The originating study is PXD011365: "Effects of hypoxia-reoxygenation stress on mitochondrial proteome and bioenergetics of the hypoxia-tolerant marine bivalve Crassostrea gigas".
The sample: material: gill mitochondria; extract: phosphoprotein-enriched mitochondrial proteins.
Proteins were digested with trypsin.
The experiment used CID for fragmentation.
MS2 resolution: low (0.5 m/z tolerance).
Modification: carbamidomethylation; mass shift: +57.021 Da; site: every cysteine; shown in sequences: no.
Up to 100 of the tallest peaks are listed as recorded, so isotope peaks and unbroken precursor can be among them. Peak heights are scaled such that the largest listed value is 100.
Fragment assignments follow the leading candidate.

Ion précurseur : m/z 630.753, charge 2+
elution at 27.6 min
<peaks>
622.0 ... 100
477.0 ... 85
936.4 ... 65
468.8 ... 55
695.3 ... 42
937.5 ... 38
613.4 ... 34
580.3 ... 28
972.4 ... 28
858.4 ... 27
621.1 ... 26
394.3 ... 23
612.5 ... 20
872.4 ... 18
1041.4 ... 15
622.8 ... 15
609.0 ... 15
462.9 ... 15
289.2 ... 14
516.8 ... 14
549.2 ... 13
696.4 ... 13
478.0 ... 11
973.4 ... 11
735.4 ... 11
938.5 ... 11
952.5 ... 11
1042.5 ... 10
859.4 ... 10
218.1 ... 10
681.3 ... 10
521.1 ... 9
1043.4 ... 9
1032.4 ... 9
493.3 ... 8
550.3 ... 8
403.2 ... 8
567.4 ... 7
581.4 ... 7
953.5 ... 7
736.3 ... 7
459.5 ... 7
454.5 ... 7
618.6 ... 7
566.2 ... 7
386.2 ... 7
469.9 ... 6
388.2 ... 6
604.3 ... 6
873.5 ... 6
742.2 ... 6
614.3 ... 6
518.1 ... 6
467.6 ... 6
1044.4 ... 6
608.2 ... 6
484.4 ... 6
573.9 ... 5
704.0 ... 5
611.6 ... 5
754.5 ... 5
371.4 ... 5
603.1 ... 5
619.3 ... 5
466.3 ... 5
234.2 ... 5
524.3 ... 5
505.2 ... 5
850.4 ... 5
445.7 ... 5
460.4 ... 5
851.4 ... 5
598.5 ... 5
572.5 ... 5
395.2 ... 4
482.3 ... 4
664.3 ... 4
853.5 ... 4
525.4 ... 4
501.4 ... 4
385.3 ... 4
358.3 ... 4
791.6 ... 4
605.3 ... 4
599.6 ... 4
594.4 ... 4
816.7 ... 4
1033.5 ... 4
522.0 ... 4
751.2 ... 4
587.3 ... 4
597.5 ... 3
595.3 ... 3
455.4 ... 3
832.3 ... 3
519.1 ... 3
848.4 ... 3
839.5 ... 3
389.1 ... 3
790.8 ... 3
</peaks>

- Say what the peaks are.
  {"234.2": "y(2)", "394.3": "y(3)", "493.3": "y(4)", "580.3": "y(5)", "695.3": "y(6)", "858.4": "y(7)", "972.4": "y(8)", "218.1": "b(2)", "289.2": "b(3)", "403.2": "b(4)", "566.2": "b(5)", "681.3": "b(6)", "386.2": "b(4)-NH3", "549.2": "b(5)-NH3", "664.3": "b(6)-NH3", "850.4": "b(8)-NH3", "622.0": "parent-H2O^2", "395.2": "y(3) 13C", "581.4": "y(5) 13C", "696.4": "y(6) 13C", "859.4": "y(7) 13C", "973.4": "y(8) 13C"}

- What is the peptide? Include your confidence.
  1. CGANYDSVCSK [99%]

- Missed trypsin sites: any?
  No missed sites.

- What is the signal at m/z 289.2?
  The peak at m/z 289.2 is the ion b(3), which here means the first 3 residues (CGA), charge 1+.

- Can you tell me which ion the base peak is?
  It is parent-H2O^2 at m/z 622.0: the whole peptide after loss of water.